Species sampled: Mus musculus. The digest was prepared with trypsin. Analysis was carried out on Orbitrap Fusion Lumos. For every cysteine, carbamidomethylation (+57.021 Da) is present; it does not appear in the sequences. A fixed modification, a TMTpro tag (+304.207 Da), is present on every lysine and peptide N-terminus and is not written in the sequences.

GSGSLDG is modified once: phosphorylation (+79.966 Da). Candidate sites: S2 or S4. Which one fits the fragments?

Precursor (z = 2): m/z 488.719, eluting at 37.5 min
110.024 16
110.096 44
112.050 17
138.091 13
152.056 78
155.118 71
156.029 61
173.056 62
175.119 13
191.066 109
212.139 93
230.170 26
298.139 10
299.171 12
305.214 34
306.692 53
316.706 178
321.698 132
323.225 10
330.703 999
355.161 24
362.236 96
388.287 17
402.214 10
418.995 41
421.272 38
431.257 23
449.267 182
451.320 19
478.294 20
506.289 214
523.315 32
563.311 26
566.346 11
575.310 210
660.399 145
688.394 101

site: S4 | peptide: GSGS[Phospho]LDG. Checked against b2 at 449.267 and b3 at 506.289: S4 fits, no fit for S2.

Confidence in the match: 0.99
Marked peaks: y2-H2O (173.056) | y2 (191.066) | cleaved tag (305.214) | b1 (362.236) | a2 (421.272) | b2-H2O (431.257) | b2 (449.267) | a3 (478.294) | b3 (506.289) | b4-H3PO4 (575.310) | b5-H3PO4 (688.394)